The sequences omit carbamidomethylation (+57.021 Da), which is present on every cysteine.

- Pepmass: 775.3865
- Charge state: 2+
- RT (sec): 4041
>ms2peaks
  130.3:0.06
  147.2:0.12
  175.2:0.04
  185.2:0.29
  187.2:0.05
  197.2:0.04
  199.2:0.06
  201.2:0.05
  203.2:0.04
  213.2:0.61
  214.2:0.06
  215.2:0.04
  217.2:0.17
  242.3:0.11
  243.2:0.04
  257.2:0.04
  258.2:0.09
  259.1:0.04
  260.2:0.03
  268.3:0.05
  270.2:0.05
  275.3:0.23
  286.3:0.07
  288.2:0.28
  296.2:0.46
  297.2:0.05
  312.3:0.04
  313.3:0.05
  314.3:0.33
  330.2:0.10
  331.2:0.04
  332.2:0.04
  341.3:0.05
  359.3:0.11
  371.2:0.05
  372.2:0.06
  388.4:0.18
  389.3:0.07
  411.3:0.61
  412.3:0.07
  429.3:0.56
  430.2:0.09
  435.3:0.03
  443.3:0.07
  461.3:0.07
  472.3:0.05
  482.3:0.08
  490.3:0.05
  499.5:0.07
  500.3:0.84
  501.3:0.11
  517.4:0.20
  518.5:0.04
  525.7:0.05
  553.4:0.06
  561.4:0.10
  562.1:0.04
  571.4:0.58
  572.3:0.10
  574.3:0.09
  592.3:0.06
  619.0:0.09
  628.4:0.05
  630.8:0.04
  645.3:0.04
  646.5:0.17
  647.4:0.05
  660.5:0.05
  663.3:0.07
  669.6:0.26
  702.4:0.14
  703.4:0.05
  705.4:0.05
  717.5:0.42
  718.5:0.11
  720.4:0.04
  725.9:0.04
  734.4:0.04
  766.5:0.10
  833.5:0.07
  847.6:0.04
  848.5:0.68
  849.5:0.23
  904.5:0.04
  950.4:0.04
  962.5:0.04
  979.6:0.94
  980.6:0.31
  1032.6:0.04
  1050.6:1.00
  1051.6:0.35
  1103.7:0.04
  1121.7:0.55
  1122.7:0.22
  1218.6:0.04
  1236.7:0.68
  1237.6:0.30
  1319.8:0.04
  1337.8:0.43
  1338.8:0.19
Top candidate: (+27.99)-AITDAAMMAEELKK, 90%
Modified residues: formylation on the N-terminus
Formula: C65H112N16O23S2
Calculated monoisotopic mass: 1548.7528 Da
Mass error: +3.7 ppm
Share of listed intensity explained: 84%
Backbone bonds with an ion: 12 of 13
Measured neutral mass: 1548.758 Da
Fragment ions:
* 130.3 = y1-NH3
* 147.2 = y1
* 185.2 = a2
* 213.2 = b2
* 257.2 = y2-H2O
* 258.2 = y2-NH3
* 275.3 = y2
* 286.3 = a3
* 296.2 = b3-H2O
* 314.3 = b3
* 388.4 = y3
* 389.3 = y3 13C
* 411.3 = b4-H2O
* 429.3 = b4
* 430.2 = b4 13C
* 472.3 = a5
* 482.3 = b5-H2O
* 490.3 = y8++
* 499.5 = y4-H2O
* 500.3 = b5
* 501.3 = b5 13C
* 517.4 = y4
* 518.5 = y4 13C
* 553.4 = b6-H2O
* 561.4 = y10++
* 571.4 = b6
* 572.3 = b6 13C
* 619.0 = y11++
* 628.4 = y5-H2O
* 646.5 = y5
* 647.4 = y5 13C
* 669.6 = y12++
* 702.4 = b7
* 703.4 = b7 13C
* 717.5 = y6
* 718.5 = y6 13C
* 766.5 = prec-H2O++
* 833.5 = b8
* 848.5 = y7
* 849.5 = y7 13C
* 904.5 = b9
* 962.5 = y8-NH3
* 979.6 = y8
* 980.6 = y8 13C
* 1032.6 = y9-H2O
* 1050.6 = y9
* 1051.6 = y9 13C
* 1103.7 = y10-H2O
* 1121.7 = y10
* 1122.7 = y10 13C
* 1218.6 = y11-H2O
* 1236.7 = y11
* 1237.6 = y11 13C
* 1319.8 = y12-H2O
* 1337.8 = y12
* 1338.8 = y12 13C

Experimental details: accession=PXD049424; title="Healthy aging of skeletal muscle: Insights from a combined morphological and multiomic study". Sample species: Homo sapiens. Digestion of the proteins employed trypsin. MS2 spectra: HCD, acquired on Orbitrap Fusion Lumos. Fragment m/z values are accurate only to about 0.5.